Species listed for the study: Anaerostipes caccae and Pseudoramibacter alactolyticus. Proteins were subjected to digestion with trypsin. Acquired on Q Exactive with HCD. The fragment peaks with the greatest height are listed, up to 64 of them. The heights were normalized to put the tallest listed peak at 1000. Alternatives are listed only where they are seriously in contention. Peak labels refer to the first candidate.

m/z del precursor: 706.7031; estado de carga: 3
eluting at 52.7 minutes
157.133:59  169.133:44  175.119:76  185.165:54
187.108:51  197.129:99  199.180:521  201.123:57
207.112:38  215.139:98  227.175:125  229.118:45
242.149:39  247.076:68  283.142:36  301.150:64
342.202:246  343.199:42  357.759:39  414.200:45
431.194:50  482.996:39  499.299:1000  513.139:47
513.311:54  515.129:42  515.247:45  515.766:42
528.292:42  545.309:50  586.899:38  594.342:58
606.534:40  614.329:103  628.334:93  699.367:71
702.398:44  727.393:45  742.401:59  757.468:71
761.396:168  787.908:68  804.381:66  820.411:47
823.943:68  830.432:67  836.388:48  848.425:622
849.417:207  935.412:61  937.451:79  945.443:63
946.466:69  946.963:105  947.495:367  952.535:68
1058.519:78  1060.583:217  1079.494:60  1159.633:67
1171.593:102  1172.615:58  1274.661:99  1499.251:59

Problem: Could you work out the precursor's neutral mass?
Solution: 2117.087 Da. Working: subtract the proton mass 1.00728 from the m/z, then multiply by 3.

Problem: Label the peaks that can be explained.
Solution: 175.12 is y_1 +R, 499.30 is y_4 +PNL, 614.33 is y_5 +D, 761.40 is y_6 +F, 848.43 is y_7 +S, 947.50 is y_8 +V, 1060.58 is y_9 +L, 1159.63 is y_10 +V, 1274.66 is y_11 +D, 787.91 is y_14++ +N[Deamidated]GK, 946.47 is y_17++ +DMA, 227.18 is b_2 +LI, 342.20 is b_3 +D, 1058.52 is b_10, 1171.59 is b_11 +L, 937.45 is y_17-H2O++, 414.20 is b_8-NH3++, 199.18 is a_2, 187.11 is internal VS, 201.12 is internal ID-CO, 229.12 is internal ID, 247.08 is internal DM, 301.15 is internal N[Deamidated]GK, 343.20 is internal KDV, 431.19 is internal IDMA, 946.96 is y_17++ iso1

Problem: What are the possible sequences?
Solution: LIDMAN[Deamidated]GKDVLVSFDPNLR, probability 95%

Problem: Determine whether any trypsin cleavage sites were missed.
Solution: 1, C-terminal to K8.

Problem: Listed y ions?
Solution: y1, y4, y5, y6, y7, y8, y9, y10, y11, y14 and y17.

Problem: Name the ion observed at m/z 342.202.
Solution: At m/z 342.202 the ion is b_3, which denotes the first 3 residues (LID), charge 1+.

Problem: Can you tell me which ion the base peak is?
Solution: It is y_4 at m/z 499.299: the last 4 residues (PNLR), charge 1+.